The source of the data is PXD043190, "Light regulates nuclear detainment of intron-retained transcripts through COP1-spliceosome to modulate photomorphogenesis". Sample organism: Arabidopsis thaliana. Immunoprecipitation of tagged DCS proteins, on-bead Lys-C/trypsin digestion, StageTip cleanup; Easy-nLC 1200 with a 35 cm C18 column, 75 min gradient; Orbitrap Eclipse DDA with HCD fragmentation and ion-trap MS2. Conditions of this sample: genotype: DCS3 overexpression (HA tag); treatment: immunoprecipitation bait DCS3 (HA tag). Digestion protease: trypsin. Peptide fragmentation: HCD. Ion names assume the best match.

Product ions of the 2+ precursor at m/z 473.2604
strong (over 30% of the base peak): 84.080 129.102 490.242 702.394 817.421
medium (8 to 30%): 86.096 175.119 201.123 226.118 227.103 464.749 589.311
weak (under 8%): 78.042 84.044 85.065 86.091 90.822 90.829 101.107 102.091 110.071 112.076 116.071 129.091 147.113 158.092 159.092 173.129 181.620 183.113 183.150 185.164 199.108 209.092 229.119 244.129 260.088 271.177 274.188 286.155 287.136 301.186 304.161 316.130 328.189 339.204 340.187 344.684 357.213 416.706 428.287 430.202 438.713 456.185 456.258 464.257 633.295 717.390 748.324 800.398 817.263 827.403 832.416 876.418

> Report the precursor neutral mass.
944.506 Da, i.e. (m/z − 1.00728) × 2.

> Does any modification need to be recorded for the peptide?
Negative.

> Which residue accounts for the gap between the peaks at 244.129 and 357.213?
It works out to 113.084, which fits leucine or isoleucine (L/I) (residue mass 113.084).

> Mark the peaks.
  175.119 y1 +R
  304.161 y2 +E
  490.242 y3 +W
  589.311 y4 +V
  702.394 y5 +L
  817.421 y6 +D
  244.129 b2 +KD
  357.213 b3 +L
  158.092 y1-NH3
  287.136 y2-NH3
  800.398 y6-NH3
  226.118 b2-H2O
  227.103 b2-NH3
  339.204 b3-H2O
  340.187 b3-NH3
  101.107 a1
  464.257 p-H2O++
  464.749 p-NH3++
  201.123 int. DL-CO
  229.119 int. DL
  286.155 int. VW
  316.130 int. WE
  328.189 int. DLV
  84.044 Imm-E-H2O
  84.080 Imm-K-NH3
  86.096 Imm-L/I
  159.092 Imm-W

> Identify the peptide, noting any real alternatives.
KDLVWER
Reliability: 0.99